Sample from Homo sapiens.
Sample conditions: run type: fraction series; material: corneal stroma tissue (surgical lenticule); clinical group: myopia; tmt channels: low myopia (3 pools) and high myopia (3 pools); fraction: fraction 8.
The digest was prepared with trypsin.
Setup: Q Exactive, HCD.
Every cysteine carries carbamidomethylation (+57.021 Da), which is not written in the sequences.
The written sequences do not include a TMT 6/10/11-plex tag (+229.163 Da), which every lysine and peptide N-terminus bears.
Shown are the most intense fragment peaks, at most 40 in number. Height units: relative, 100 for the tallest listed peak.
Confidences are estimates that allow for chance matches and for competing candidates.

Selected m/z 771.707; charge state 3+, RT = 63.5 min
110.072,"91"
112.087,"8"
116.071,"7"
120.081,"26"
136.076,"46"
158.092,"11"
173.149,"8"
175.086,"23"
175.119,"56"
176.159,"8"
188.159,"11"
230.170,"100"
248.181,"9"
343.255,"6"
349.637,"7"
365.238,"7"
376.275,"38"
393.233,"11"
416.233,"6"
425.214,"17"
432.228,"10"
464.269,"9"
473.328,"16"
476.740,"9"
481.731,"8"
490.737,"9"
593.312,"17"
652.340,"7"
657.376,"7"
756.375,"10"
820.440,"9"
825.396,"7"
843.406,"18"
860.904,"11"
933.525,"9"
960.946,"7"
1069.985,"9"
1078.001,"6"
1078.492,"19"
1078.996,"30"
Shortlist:
- YAEYSHFVLGNELNSYR and a sodium ion in place of a proton (+21.982 Da), position not fixed by the fragments	0.90
Protein match: Angiopoietin-related protein 7 (ANGPTL7, O43827)
Position in protein: 232-248
Protein's organism: Homo sapiens
Measured neutral mass: 2312.099 Da
Peaks accounted for: 110.072 immonium H, 112.087 immonium R-NH3, 120.081 immonium F, 136.076 immonium Y, 158.092 y1-NH3, 175.119 y1, 230.170 tag ion, 365.238 a1, 393.233 b1, 425.214 y3, 464.269 b2, 481.731 b6-H2O(2+), 490.737 b6(2+), 593.312 b3, 652.340 y5, 756.375 b4, 825.396 b5-H2O, 843.406 b5, 860.904 y14(2+), 960.946 y16(2+)